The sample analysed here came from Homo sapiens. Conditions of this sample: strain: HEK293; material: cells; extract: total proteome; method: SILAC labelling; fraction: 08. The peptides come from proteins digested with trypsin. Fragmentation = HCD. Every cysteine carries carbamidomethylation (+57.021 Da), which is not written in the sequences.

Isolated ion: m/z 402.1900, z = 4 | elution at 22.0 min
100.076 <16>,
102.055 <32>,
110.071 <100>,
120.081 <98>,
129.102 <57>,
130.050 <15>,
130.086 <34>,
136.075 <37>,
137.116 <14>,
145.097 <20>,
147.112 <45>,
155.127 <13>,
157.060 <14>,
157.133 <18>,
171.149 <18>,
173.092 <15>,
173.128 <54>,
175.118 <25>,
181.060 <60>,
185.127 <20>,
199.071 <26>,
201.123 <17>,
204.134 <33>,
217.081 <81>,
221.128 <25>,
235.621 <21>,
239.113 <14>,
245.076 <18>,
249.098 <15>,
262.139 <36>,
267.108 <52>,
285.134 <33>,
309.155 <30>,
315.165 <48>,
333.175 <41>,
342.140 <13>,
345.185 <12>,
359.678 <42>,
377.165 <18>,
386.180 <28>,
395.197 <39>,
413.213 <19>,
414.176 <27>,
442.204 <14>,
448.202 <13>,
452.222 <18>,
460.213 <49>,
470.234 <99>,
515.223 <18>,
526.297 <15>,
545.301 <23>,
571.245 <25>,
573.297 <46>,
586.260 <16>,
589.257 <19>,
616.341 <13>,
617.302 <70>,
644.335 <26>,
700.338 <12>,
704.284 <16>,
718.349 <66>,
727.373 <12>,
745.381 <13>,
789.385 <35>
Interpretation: DEDRTSLATFHEGK
Confidence: 0.90
Elemental formula: C67H104N20O26
Share of listed intensity explained: 71%
Source protein: WD repeat and FYVE domain-containing protein 1 (WDFY1, Q8IWB7)
Residues: 353-366
Neutral mass: 1604.731 Da
Order not shown by the fragments: D1-E2, D3-S6
Ion assignments: E immonium (102.055); H immonium (110.071); F immonium (120.081); y1-H2O (129.102); y1-NH3 (130.086); internal AT-CO (145.097); y1 (147.112); internal LA-CO (157.133); internal AT (173.092); internal SL-CO (173.128); internal LA (185.127); internal SL (201.123); y2 (204.134); a2 (217.081); y4^2 (235.621); internal HE-CO (239.113); b2 (245.076); internal HE-H2O (249.098); internal HE (267.108); internal FH (285.134); y5^2 (309.155); y3-H2O (315.165); y3 (333.175); internal RTS (345.185); y6^2 (359.678); internal TFH (386.180); y7^2 (395.197); internal FHE (414.176); y4-H2O (452.222); internal DRTS (460.213); y4 (470.234); internal TFHE (515.223); y5 (617.302); y6-H2O (700.338); b6 (704.284); y6 (718.349); y7 (789.385)